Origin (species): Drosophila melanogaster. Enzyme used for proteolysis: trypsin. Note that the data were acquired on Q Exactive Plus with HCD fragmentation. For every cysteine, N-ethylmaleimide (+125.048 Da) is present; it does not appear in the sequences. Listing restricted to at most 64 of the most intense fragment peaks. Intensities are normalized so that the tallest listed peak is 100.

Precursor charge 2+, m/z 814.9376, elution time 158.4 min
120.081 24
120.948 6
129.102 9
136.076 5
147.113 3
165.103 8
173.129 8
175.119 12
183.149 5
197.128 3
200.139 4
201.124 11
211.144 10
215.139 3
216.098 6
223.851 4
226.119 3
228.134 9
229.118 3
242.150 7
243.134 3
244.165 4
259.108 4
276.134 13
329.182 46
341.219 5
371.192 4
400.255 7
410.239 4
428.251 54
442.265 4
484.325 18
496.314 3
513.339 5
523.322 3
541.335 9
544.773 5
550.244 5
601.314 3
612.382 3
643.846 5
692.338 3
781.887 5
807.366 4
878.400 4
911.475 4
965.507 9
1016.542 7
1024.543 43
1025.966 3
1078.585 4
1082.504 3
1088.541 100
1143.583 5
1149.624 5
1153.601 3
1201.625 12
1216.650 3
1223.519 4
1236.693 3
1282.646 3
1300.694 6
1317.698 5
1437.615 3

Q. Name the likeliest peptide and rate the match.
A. SLQVIPLADEM[Oxidation]LQR
Chance of being right: 99%
Not ruled out: none

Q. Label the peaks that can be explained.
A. 173.129 = a2; 175.119 = y1; 183.149 = internal-IP-CO; 200.139 = internal-QV-CO; 201.124 = b2; 211.144 = internal-IP; 228.134 = internal-QV; 242.150 = internal-LQ; 329.182 = b3; 341.219 = internal-LQV; 400.255 = a4; 410.239 = b4-H2O; 428.251 = b4; 513.339 = a5; 523.322 = b5-H2O; 541.335 = b5; 544.773 = y9++; 601.314 = y10++; 692.338 = y5; 807.366 = y6; 878.400 = y7; 1024.543 = y9-CH4SO; 1088.541 = y9; 1201.625 = y10; 1236.693 = y11-CH4SO; 1300.694 = y11

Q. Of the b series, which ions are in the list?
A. b2, b3, b4 and b5.